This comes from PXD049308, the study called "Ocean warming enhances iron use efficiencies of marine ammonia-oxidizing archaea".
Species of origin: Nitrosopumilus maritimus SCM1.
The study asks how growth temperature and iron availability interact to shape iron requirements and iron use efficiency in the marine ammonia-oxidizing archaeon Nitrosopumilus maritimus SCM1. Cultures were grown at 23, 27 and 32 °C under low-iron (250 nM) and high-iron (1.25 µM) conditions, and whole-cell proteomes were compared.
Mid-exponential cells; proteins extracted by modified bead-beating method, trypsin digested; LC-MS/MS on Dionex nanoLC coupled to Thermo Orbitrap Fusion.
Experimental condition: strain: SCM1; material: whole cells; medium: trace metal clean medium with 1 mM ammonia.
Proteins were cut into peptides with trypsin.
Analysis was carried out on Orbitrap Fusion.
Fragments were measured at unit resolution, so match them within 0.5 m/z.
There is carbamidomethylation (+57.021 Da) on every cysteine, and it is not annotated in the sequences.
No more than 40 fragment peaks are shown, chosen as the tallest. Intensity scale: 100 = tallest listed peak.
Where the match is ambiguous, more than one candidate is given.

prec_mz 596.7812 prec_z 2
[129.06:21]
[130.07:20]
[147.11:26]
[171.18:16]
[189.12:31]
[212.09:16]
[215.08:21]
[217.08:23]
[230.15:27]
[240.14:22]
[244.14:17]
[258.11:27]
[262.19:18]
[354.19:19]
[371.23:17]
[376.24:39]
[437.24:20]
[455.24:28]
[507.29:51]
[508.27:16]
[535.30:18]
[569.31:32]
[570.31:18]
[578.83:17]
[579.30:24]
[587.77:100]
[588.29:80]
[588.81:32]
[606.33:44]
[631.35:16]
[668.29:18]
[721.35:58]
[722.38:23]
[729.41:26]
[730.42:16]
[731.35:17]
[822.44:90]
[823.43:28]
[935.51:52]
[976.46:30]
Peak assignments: p-H2O^2 at 587.77; y7 at 822.44; y6 at 721.35; y8 at 935.51; y4 at 507.29; y5 at 606.33; y3 at 376.24; b5-H2O at 569.31; b4-NH3 at 455.24; y7 isotope at 823.43; b2 at 258.11; a2 at 230.15; y1 at 147.11; y6 isotope at 722.38; b2-H2O at 240.14; y1-H2O at 129.06; b3-NH3 at 354.19; b6-H2O at 668.29; y2 at 262.19; y2-H2O at 244.14; b3 at 371.23; y4 isotope at 508.27
Best hit: QELTDVMNDK (secure)
Modified residues: none; Chemical formula: C48H81N13O20S; Monoisotopic mass: 1191.5442 Da; Precursor mass error: +3.1 ppm; Intensity explained: 64%; Cleavages seen: 8 of 9; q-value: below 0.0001; Taxon: Nitrosopumilus maritimus